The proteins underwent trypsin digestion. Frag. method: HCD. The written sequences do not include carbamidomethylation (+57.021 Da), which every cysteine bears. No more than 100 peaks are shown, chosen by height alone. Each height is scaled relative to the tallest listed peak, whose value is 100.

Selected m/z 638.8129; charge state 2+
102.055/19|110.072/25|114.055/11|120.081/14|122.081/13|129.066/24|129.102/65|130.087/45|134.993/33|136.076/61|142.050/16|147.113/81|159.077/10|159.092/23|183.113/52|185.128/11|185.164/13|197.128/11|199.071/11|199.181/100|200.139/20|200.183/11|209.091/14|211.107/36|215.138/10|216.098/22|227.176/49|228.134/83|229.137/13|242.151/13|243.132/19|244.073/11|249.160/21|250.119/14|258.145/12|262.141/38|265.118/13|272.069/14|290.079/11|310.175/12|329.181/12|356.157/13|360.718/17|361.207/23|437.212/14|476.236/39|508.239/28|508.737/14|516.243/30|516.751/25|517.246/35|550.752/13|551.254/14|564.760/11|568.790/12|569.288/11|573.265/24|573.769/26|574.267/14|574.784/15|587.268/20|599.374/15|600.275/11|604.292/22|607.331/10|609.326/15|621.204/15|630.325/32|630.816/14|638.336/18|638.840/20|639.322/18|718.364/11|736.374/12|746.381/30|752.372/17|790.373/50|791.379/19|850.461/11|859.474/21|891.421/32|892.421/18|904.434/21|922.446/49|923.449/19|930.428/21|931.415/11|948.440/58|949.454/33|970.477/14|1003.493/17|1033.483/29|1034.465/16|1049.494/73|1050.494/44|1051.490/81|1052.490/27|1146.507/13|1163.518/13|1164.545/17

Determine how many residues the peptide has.
It has 11 residues.

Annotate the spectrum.
147.113 (y1 +K), 262.141 (y2 +D), 361.207 (y3 +V), 476.236 (y4 +D), 604.292 (y5 +Q), 790.373 (y6 +W), 891.421 (y7 +T), 948.440 (y8 +G), 1049.494 (y9 +T), 1163.518 (y10 +N), 228.134 (b2 +LN), 329.181 (b3 +T), 129.102 (y1-H2O), 130.087 (y1-NH3), 587.268 (y5-NH3), 437.212 (y7-H2O++), 930.428 (y8-H2O), 931.415 (y8-NH3), 516.243 (y9-H2O++), 1146.507 (y10-NH3), 573.265 (y10-H2O++), 211.107 (b2-NH3), 200.139 (a2), 159.092 (imm. W), 229.137 (b2 isotope), 573.769 (y10-H2O++ isotope), 574.267 (y10-H2O++ 2nd isotope), 791.379 (y6 isotope), 892.421 (y7 isotope), 1050.494 (y9 isotope)

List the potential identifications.
LNTGTWQDVDK [secure, 99%]

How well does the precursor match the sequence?
By calculation the m/z is 638.8120, which means an error of +1.3 ppm.

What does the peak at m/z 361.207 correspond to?
At m/z 361.207: y3, corresponding to the last 3 residues (VDK), charge 1+.

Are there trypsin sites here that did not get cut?
No missed sites.

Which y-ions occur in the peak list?
y1, y2, y3, y4, y5, y6, y7, y8, y9 and y10.